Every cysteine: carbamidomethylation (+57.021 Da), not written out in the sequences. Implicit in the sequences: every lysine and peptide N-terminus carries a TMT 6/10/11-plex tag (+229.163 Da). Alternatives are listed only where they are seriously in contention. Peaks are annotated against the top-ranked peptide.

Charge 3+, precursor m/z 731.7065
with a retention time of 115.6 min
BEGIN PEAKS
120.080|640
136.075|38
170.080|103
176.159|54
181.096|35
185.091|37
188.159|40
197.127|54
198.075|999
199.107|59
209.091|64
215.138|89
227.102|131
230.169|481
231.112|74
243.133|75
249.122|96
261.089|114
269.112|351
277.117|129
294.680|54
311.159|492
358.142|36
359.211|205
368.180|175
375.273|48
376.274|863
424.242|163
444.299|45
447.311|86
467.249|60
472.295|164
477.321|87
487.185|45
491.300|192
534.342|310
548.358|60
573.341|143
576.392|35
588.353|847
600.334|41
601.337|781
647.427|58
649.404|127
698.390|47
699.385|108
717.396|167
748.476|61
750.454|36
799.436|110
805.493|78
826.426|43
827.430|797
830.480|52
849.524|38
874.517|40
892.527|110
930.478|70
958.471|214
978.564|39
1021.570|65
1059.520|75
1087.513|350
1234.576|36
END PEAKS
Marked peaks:
376.274 y1 +K
491.300 y2 +D
588.353 y3 +P
294.680 y3++
717.396 y4 +E
830.480 y5 +I
359.211 b1 +E
472.295 b2 +L
601.337 b3 +E
698.390 b4 +P
827.430 b5 +E
958.471 b6 +M
1087.513 b7 +E
1234.576 b8 +F
699.385 y4-H2O
444.299 a2
573.341 a3
799.436 a5
930.478 a6
1059.520 a7
199.107 int EP-CO
209.091 int EP-H2O
215.138 int LE-CO
227.102 int EP
243.133 int LE
249.122 int EF-CO
261.089 int EM
277.117 int EF
358.142 int PEM
487.185 int EPEM
120.080 imm(F)
230.169 cleaved tag
Putative peptide: ELEPEMEFEIEPDK
Chance of being right: 0.99
Monoisotopic mass: 2192.0964 Da | Share of listed intensity explained: 64% | Cleavages seen: 13 of 13 | Measured neutral mass: 2192.098 Da | Order not shown by the fragments: none

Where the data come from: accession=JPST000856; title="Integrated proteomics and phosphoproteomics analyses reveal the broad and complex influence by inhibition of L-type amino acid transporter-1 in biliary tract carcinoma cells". Sample origin: Homo sapiens. Conditions of this sample: strain: KKU-213; material: biliary tract cancer cells; extract: whole proteome. Digestion of the proteins employed trypsin. The instrument used was Q Exactive.